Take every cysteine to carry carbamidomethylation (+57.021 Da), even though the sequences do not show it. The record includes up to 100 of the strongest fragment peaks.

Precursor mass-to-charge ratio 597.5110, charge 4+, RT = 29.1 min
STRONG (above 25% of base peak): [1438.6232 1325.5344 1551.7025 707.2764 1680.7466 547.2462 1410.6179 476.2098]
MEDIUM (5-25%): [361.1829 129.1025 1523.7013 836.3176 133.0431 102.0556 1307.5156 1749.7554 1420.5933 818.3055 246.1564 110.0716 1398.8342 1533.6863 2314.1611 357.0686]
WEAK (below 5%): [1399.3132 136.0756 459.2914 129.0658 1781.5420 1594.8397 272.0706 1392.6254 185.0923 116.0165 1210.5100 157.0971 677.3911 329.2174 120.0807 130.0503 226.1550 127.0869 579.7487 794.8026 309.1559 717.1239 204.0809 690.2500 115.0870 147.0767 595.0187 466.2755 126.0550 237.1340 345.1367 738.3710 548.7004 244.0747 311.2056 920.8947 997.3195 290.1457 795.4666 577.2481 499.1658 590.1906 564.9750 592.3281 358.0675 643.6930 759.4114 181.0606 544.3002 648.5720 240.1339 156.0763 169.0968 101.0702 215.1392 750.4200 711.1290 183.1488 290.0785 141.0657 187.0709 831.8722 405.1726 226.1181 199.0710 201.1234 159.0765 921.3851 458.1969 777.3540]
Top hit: TKVHTECCHGDLLECADDRA
Confidence: secure, 99%
PTMs: only the fixed ones
Mass error: +2.0 ppm
Source protein: Albumin (ALB, P02768)
Residues: 263-282
Observed mass: 2386.015 Da
Fragment annotation: 246.1564 (y2), 361.1829 (y3), 476.2098 (y4), 547.2462 (y5), 707.2764 (y6), 836.3176 (y7), 329.2174 (b3), 466.2755 (b4), 577.2481 (b9(2+)), 1210.5100 (b10), 1325.5344 (b11), 1438.6232 (b12), 1551.7025 (b13), 1680.7466 (b14), 920.8947 (b15(2+)), 458.1969 (y4-H2O), 690.2500 (y6-NH3), 345.1367 (y6-H2O(2+)), 818.3055 (y7-H2O), 311.2056 (b3-H2O), 1307.5156 (b11-H2O), 1533.6863 (b13-H2O), 831.8722 (b14-H2O(2+)), 1410.6179 (a12), 1523.7013 (a13), 159.0765 (internal AD-CO), 187.0709 (internal AD), 237.1340 (internal VH), 272.0706 (internal EC-H2O), 290.0785 (internal EC), 102.0556 (immonium E), 110.0716 (immonium H), 133.0431 (immonium C(cam))

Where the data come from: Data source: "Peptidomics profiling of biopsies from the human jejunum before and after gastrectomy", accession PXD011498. The sample was obtained from Homo sapiens. The sample: material: jejunum biopsy tissue; extract: peptides, guanidine HCl homogenate, acetonitrile precipitation, HLB solid phase extraction, reduced and alkylated. The peptides went into the measurement without being digested by a protease. The instrument was Q Exactive.